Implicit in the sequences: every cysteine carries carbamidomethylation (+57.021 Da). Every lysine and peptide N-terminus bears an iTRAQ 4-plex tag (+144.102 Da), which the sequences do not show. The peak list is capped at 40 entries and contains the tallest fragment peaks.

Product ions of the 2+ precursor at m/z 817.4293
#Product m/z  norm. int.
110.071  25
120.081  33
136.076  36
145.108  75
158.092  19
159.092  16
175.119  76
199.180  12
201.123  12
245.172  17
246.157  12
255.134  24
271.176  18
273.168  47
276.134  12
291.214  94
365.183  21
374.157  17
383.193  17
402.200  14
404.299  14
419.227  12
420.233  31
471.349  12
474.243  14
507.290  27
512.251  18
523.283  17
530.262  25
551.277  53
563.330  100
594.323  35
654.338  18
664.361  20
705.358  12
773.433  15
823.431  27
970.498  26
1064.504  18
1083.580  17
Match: QFMIFTQSSEK [99%]
Precursor mass error: +0.9 ppm | Intensity explained: 48% | Bond coverage: 8 of 10
Ions assigned: 120.081 -> immonium F | 145.108 -> whole tag | 245.172 -> a(1) | 273.168 -> b(1) | 291.214 -> y(1) | 420.233 -> b(2) | 507.290 -> y(3) | 523.283 -> a(3) | 551.277 -> b(3) | 594.323 -> y(4) | 664.361 -> b(4) | 705.358 -> y(5)-NH3 | 823.431 -> y(6) | 970.498 -> y(7) | 1083.580 -> y(8)

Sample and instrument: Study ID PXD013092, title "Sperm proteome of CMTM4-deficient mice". The sample material stems from Mus musculus. Sample details: material: sperm; itraq mix: Cmtm4 knockout and wild type. Digestion of the proteins employed trypsin. Instrument used: Q Exactive.